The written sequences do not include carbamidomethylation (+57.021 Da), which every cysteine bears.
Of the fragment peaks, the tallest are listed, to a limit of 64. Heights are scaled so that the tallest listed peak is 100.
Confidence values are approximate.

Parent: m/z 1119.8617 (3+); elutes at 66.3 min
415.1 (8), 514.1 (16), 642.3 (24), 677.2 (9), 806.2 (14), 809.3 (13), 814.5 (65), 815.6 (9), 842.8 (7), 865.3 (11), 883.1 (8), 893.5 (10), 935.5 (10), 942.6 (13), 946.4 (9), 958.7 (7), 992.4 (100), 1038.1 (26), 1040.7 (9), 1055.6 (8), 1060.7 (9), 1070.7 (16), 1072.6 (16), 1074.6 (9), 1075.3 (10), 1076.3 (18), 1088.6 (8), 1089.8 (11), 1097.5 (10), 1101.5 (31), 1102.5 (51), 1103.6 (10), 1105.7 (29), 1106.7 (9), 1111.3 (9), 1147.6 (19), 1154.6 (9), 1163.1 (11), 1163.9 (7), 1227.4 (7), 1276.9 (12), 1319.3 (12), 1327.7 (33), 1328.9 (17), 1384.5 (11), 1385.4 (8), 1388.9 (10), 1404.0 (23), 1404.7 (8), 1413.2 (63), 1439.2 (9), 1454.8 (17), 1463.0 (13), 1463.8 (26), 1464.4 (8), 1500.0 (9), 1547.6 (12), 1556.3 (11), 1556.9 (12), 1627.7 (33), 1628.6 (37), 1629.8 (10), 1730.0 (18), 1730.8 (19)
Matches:
  FVNATGLSNKDLQGFHPGGTNEHEENVMSAR picked at isotope +1, 65%
  FVNATGLSNKDLQGFHPGGTN(deam)EHEENVMSAR, 20%
The extra dalton could be deamidation or an isotope peak.
From protein: serine-type D-Ala-D-Ala carboxypeptidase (HNR31_003774, A0A7V9ZA98)
Position in protein: 167-197
Observed mass: 3356.563 Da (M+1 peak)
Fragment annotation for the first candidate:
b4-NH3	415.1
y6	677.2
y7 or y15-NH3++	806.2
y15++	814.5
b16++	865.3
y16++	883.1
y8	935.5
b18++	942.6
y9	1072.6
y20++	1105.7
b11	1147.6
y21++	1163.1
y22++	1227.4
y24++	1327.7
y25++	1384.5
b13 or b26-H2O++	1388.9
y27++	1463.0
y15	1627.7
y15 isotope	1628.6
b16	1730.0
b16 isotope	1730.8

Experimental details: Species of origin: Thermaerobacillus caldiproteolyticus. Secreted proteases of a thermophilic deep-sea hydrothermal vent bacterium were surveyed to understand its role in organic nitrogen degradation. The strain was grown in casein medium and the culture supernatant proteome was analysed in a single run. The sample: strain: 1A02591; material: culture supernatant (secretome); medium: casein medium (0.3% casein, 0.2% yeast extract, artificial seawater, pH 7.5); time: 12 h growth at 55°C; extract: TCA/acetone precipitated proteins, trypsin digest; genome: JAEILW000000000. The peptides result from digestion with trypsin. Fragmentation by CID; spectra measured on LTQ Orbitrap Elite. Low-resolution MS/MS; allow 0.5 m/z on fragment masses.